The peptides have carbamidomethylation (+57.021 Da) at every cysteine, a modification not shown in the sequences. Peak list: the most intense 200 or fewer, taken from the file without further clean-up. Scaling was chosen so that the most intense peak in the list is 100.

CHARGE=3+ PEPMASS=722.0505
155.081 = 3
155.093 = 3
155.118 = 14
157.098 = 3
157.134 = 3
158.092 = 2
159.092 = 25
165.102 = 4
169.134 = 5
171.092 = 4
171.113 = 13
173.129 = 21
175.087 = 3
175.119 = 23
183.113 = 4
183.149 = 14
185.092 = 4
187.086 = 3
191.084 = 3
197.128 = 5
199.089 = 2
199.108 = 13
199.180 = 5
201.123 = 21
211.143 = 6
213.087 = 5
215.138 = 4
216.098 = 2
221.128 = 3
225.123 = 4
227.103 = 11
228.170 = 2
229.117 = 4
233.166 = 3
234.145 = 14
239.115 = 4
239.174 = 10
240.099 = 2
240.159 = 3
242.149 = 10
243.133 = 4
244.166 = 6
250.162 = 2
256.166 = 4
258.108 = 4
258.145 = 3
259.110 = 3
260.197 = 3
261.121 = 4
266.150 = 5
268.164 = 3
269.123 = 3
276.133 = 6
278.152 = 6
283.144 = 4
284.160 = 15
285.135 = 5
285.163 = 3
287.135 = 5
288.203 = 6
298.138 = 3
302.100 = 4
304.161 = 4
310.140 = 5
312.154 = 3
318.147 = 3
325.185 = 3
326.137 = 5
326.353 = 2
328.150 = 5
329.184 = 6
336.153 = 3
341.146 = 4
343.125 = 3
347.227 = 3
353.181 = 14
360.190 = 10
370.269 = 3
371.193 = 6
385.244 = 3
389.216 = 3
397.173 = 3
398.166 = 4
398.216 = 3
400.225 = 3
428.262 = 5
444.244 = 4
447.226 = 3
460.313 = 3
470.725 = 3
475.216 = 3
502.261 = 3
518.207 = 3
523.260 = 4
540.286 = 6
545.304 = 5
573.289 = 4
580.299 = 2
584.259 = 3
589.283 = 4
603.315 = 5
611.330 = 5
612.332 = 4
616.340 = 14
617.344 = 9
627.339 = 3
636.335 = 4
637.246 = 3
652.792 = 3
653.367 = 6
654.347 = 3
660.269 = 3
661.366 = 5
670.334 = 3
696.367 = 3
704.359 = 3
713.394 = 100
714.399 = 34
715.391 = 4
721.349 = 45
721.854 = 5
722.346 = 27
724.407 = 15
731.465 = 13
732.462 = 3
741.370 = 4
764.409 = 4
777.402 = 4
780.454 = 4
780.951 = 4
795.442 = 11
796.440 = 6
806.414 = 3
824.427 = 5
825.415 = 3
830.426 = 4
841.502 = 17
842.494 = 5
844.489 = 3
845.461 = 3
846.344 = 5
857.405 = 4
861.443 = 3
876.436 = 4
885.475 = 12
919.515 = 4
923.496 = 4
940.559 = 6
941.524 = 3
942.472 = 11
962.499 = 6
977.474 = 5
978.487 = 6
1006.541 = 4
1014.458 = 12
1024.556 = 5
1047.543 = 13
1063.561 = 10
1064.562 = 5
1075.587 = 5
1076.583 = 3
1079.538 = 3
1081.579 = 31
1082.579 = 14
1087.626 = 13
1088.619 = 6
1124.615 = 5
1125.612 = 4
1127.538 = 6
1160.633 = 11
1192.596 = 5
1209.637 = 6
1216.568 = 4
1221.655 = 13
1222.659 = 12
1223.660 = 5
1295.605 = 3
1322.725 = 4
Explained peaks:
540.286,y4
653.367,y5 +L
724.407,y6 +A
795.442,y7 +A
923.496,y8 +Q
1024.556,y9 +T
1081.579,y10 +G
1209.637,y11 +Q
1322.725,y12 +L
284.160,b2 +(+42.01)-LQ
371.193,b3 +S
741.370,b6 +IQE
523.260,y4-17
636.335,y5-17
1006.541,y9-18
1063.561,y10-18
1192.596,y11-17
266.150,b2-18
353.181,b3-18
824.427,b7-18
256.166,a2
285.163,b2 13C
796.440,y7 13C
1064.562,y10-18 13C
1082.579,y10 13C
Peptide call: (+42.01)-LQSIQETLQGTQAALQQHK - probable, 85%; alternatively anything else - unlikely, 15%
Molecular formula: C92H154N28O32
Intensity explained: 16%
Cleavages seen: 12 of 18
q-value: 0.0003
Species: Mus musculus

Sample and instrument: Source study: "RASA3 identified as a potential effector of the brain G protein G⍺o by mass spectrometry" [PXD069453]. Source organism: Mus musculus. The digestion used trypsin. Fragmentation: HCD; instrument: Q Exactive Plus.